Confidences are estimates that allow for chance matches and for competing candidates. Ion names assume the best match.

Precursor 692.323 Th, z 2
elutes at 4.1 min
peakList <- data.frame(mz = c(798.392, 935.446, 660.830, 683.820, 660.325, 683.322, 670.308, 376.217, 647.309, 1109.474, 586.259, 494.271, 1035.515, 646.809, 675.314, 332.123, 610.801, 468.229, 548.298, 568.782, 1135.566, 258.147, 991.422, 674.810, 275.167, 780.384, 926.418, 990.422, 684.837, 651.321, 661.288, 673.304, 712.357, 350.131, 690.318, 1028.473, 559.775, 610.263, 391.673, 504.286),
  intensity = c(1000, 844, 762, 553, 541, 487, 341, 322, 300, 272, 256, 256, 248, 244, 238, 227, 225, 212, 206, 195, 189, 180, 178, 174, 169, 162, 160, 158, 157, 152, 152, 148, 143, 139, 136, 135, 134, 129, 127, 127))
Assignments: y2-NH3+ = 258.147, y2+ = 275.167, b3-H2O+ = 332.123, b3+ = 350.131, y3+ = 376.217, y8++ = 468.229, y5+ = 548.298, y10-NH3++ = 559.775, b5+ = 586.259, b11-H2O++ = 610.263, prec-CH4SO++ = 660.325, prec-CH4SO++ 13C = 660.830, prec-H2O++ = 683.322, prec-NH3++ = 683.820, y7-H2O+ = 780.384, y7+ = 798.392, y8+ = 935.446, b9-H2O+ = 990.422, b9-H2O+ 13C = 991.422, b10+ = 1109.474, y10+ = 1135.566
Suggested sequence: M(ox)TTVHSYTATQK (0.99)
Formula: C58H94N16O21S
Theoretical neutral mass: 1382.6500 Da
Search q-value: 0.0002
Neutral mass: 1382.631 Da
Peptide ends: one end was not made by the enzyme

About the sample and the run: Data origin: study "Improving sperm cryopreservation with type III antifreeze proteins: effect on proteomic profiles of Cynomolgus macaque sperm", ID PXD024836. Sample details: organism: Macaca fascicularis; material: sperm. Proteolysis: trypsin. The mass spectrometer was timsTOF Pro.